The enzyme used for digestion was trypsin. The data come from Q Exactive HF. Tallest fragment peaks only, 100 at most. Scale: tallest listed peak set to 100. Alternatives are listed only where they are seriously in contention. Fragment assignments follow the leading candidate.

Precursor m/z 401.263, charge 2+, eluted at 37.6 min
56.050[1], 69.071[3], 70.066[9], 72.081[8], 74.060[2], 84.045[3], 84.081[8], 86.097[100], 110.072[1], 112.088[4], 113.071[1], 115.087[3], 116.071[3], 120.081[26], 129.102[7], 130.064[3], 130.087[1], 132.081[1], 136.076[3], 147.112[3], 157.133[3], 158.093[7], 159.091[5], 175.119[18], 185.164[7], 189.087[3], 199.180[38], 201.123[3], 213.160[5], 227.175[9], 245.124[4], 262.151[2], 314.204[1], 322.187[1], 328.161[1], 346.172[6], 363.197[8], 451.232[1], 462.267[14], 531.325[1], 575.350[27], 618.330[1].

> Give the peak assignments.
| m/z | ion |
|---|---|
| 175.12 | y1 |
| 262.15 | y2 |
| 363.20 | y3 |
| 462.27 | y4 |
| 575.35 | y5 |
| 227.18 | b2 |
| 158.09 | y1-NH3 |
| 245.12 | y2-NH3 |
| 346.17 | y3-NH3 |
| 199.18 | a2 |
| 185.16 | IV-CO internal |
| 189.09 | TS internal |
| 201.12 | VT internal |
| 213.16 | IV internal |
| 72.08 | Imm-V |
| 74.06 | Imm-T |
| 86.10 | Imm-L/I |
| 112.09 | Imm-R-NH3 |

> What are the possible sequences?
1. LIIVTSR, 98%

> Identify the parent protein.
DUF218 domain-containing protein (HYPDE_37548, N0BFF0, Hyphomicrobium denitrificans), residues 126 to 132.

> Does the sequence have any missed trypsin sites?
None.

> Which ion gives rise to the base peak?
m/z 86.097 is labelled Imm-L/I, which refers to the immonium ion of leucine or isoleucine.